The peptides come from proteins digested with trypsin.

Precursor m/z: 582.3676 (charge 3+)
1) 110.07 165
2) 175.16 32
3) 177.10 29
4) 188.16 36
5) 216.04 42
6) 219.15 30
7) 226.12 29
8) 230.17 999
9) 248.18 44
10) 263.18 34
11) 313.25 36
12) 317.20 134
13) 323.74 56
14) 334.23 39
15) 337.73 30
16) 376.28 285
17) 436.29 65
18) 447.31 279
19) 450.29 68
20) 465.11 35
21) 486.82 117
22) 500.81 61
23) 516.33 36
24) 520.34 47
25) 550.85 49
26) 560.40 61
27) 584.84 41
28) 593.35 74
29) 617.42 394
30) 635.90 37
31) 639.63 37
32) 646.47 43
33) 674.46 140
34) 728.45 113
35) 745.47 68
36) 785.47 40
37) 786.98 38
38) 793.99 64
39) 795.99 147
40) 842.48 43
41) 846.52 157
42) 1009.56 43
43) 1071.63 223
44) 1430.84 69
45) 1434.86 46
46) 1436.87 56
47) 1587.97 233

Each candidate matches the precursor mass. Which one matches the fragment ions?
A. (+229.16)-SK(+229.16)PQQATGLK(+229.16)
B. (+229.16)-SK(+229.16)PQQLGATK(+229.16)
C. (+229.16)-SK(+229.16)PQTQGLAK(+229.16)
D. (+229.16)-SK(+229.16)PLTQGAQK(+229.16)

C, (+229.16)-SK(+229.16)PQTQGLAK(+229.16). Number of matched b and y ions: 7 for A, 7 for B, 13 for C and 5 for D.

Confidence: 0.99
Fragment assignments: 230.17 [intact tag], 617.42 [y4], 376.28 [y1], 447.31 [y2], 1071.63 [y8], 846.52 [y6], 674.46 [b2], 317.20 [b1], 728.45 [y5-NH3], 593.35 [b7++], 450.29 [b4++], 745.47 [y5], 560.40 [y3], 500.81 [b5++], 646.47 [a2], 584.84 [b7-NH3++], 337.73 [b2++], 226.12 [internal PQ]